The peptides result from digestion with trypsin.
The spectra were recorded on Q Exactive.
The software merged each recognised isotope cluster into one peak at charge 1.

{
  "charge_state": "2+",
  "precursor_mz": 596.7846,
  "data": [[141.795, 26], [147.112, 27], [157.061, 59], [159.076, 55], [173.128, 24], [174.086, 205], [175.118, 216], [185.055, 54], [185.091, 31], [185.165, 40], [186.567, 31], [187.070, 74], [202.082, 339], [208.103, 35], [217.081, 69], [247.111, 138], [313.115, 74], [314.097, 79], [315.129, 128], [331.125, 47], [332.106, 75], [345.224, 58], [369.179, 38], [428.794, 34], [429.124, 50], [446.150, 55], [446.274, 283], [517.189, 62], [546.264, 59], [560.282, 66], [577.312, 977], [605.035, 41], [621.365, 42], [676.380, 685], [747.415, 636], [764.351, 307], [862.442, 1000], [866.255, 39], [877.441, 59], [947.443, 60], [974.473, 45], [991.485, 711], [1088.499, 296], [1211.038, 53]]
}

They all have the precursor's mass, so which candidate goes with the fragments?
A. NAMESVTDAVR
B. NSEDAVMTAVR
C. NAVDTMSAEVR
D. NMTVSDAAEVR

B fits best. Counting the matched b and y ions gives 2 for A, 12 for B, 1 for C and 1 for D.

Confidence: 99%
Ion assignments:
y1+ 175.118
y3+ 345.224
y4+ 446.274
y5+ 577.312
y6+ 676.380
y7+ 747.415
y8+ 862.442
y9+ 991.485
b2+ 202.082
b3+ 331.125
b4+ 446.150
b5+ 517.189
y5-NH3+ 560.282
b2-NH3+ 185.055
b3-H2O+ 313.115
b3-NH3+ 314.097
b4-NH3+ 429.124
a2+ 174.086
int DA-CO 159.076
int DA 187.070
int SE 217.081
int SED 332.106